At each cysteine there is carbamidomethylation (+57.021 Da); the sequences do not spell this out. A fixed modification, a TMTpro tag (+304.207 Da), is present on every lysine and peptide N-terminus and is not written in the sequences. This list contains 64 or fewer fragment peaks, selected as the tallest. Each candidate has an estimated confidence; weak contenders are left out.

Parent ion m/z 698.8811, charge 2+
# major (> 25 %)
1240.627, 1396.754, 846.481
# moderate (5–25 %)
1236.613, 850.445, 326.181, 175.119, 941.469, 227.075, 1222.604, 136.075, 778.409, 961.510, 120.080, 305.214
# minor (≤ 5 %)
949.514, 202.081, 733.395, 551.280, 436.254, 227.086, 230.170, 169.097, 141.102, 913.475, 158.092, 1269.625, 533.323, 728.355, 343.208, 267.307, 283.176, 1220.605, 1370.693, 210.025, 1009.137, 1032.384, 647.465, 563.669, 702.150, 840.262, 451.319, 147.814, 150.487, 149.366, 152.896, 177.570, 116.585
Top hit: MDLGGYLPAR
Certainty: secure
Competing matches: -
Elemental formula: C56[13C]7H102N14[15N]2O17S | Monoisotopic mass: 1395.7505 Da | Error: -2.0 ppm | Explained intensity: 41% | Backbone bonds with an ion: 7 of 9 | Residues whose order the peaks leave open: P8-A9
Marked peaks:
* 1396.754 = parent
* 846.481 = y8
* 326.181 = y3-NH3
* 175.119 = y1
* 941.469 = b6
* 136.075 = immonium Y
* 778.409 = b5
* 961.510 = y9
* 305.214 = cleaved tag
* 733.395 = y7
* 551.280 = b2
* 436.254 = b1
* 913.475 = a6
* 158.092 = y1-NH3
* 343.208 = y3

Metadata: Cleaved with trypsin. Which instrument? Orbitrap Exploris 480. Fragments with a clear isotope pattern were recalculated as singly charged ions.